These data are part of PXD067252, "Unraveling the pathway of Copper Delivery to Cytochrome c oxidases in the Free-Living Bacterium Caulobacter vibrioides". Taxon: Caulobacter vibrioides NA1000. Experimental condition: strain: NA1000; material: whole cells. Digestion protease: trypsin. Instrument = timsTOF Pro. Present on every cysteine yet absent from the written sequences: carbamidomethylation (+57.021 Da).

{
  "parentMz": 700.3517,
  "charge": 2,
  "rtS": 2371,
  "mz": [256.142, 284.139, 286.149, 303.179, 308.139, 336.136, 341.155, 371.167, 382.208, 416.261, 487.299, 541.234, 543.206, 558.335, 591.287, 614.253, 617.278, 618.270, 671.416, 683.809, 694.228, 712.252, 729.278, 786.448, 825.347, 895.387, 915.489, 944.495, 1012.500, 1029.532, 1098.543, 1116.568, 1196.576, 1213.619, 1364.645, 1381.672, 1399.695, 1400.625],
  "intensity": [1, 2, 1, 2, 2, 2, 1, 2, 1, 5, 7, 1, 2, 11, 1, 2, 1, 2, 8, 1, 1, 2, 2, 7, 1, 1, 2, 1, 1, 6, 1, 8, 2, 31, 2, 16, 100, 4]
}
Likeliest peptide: WPSNEDIAALQR (very high)
Modifications: none | Molecular formula: C61H94N18O20 | Share of listed intensity explained: 85% | Cleavages seen: 10 of 11 | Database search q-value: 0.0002 | Protein match: Aconitate hydratase (acnA, A0A0H3CE29) | Position in protein: 589-600 | Neutral mass: 1398.689 Da | Order taken from the database: Q11-R12
Ions assigned: 303.179 = y2 | 416.261 = y3 | 487.299 = y4 | 558.335 = y5 | 671.416 = y6 | 786.448 = y7 | 915.489 = y8 | 1029.532 = y9 | 1116.568 = y10 | 1213.619 = y11 | 284.139 = b2 | 371.167 = b3 | 614.253 = b5 | 729.278 = b6 | 286.149 = y2-NH3 | 1012.500 = y9-NH3 | 1098.543 = y10-H2O | 1196.576 = y11-NH3 | 712.252 = b6-NH3 | 825.347 = b7-NH3 | 895.387 = b8-H2O | 256.142 = a2 | 1399.695 = parent | 543.206 = int. PSNED